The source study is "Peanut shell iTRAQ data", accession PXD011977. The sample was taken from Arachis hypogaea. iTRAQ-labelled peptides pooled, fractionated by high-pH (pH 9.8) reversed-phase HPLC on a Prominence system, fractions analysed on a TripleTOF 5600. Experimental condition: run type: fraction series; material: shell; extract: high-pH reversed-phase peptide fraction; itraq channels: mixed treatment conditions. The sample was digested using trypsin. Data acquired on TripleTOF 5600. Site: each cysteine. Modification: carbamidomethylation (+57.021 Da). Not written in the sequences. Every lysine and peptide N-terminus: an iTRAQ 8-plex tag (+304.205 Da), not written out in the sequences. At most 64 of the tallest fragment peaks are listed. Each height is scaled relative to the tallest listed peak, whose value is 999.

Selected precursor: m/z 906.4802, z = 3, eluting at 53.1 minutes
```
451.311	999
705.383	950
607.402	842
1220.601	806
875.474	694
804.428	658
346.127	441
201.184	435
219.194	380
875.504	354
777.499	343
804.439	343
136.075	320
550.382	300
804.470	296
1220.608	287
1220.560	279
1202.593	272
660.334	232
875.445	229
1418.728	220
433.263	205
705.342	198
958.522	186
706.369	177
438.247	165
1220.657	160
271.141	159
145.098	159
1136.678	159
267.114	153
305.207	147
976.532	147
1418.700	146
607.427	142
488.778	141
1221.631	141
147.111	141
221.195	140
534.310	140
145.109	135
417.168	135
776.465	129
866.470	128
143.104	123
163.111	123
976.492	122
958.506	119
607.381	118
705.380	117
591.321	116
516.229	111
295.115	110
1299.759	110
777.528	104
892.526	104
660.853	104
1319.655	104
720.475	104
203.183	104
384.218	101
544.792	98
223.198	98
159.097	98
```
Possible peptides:
- GATGNVATEDVVYMLDGIGVK	99%
Mods: only the fixed ones
Elemental formula: C105[13C]14H197N29[15N]2O38S
Calculated monoisotopic mass: 2716.4567 Da
Annotated peaks: Imm-Y 136.075 | tag ion 305.207 | b2 433.263 | y1 451.311 | b3 534.310 | y2 550.382 | y3 607.402 | b5 705.383 | y4 720.475 | y5 777.528 | b6 804.439 | b7 875.504 | y6 892.526 | b8-H2O 958.522 | b8 976.532 | y8 1136.678 | b10-H2O 1202.593 | b10 1220.608 | b11 1319.655 | b12 1418.728